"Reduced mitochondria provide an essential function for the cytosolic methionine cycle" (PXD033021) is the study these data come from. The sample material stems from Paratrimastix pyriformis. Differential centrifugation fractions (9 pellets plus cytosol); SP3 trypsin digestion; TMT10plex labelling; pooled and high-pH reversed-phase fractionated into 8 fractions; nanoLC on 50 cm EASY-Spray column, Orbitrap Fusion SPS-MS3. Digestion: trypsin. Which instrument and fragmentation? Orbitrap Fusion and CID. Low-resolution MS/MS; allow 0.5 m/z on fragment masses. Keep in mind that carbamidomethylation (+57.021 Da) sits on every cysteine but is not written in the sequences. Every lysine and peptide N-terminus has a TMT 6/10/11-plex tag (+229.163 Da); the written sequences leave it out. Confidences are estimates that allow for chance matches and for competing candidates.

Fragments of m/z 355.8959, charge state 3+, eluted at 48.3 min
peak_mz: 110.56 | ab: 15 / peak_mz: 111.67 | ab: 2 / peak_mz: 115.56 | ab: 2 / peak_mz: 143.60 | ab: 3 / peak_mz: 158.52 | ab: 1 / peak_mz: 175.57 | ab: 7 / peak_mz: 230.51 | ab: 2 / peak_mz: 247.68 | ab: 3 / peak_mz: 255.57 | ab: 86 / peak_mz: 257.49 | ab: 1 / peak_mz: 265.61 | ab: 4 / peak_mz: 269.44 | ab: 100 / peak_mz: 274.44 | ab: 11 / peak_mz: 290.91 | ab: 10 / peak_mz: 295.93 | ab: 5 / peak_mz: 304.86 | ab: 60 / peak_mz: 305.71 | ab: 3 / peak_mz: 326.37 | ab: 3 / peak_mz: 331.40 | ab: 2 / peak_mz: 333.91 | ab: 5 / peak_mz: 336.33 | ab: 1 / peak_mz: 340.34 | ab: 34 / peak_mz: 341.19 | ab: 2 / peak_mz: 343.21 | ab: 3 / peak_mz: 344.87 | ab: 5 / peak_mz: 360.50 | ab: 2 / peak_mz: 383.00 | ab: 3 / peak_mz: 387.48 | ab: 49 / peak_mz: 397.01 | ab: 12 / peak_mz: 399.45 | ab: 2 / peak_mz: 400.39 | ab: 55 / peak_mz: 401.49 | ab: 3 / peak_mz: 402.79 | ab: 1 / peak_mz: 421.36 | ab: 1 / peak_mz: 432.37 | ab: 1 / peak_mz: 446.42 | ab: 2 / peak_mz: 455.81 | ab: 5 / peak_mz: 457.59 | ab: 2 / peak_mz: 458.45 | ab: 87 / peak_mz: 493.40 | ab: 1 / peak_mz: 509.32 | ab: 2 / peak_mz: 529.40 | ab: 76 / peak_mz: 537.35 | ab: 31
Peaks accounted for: y2+ +VR (274.44), y3+ +L (387.48), y4+ +A (458.45), y5+ +A (529.40), y6++ +H (333.91), b1+ +L (343.21), b2+ +G (400.39), b3+ +H (537.35), b3++ (269.44), b4++ +A (304.86), b5++ +A (340.34), b6++ +L (397.01), b7++ +V (446.42), b2+ M+1 (401.49)
Suggested sequence: LGHAALVR
Confidence: 0.99
Monoisotopic mass: 1064.6658 Da
Precursor mass error: +0.1 ppm
Cleavages seen: 7 of 7
From protein: T-complex protein 1 subunit epsilon (PAPYR_797, A0ABQ8UUH6)
Protein positions: 353-360
Protein's organism: Paratrimastix pyriformis
Observed mass: 1064.666 Da